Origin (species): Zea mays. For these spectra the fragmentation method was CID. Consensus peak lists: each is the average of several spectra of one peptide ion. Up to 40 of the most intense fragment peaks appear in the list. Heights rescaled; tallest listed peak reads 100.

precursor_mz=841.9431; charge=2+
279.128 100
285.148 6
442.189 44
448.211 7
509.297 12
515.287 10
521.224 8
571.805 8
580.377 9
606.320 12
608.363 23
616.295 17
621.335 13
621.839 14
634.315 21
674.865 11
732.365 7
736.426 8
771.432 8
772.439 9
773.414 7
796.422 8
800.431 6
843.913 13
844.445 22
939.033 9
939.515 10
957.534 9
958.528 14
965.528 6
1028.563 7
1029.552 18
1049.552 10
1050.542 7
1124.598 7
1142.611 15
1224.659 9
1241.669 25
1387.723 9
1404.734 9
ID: YLAGTGAPLLANVYPY [probable, 90%]
Formula: C81H119N17O22
Calculated monoisotopic mass: 1681.8716 Da
Intensity explained: 67%
Bonds covered: 7 of 15
Fragment assignments: 279.13 (y2), 442.19 (y3), 1049.55 (y9), 634.32 (b7), 844.45 (b9), 957.53 (b10), 1028.56 (b11), 1142.61 (b12), 1241.67 (b13), 1404.73 (b14), 616.30 (b7-H2O), 939.52 (b10-H2O), 1124.60 (b12-H2O), 1224.66 (b13-NH3), 1387.72 (b14-NH3), 606.32 (a7), 285.15 (internal ANV), 448.21 (internal ANVY), 509.30 (internal PLLAN), 608.36 (internal PLLANV), 1050.54 (y9 isotope)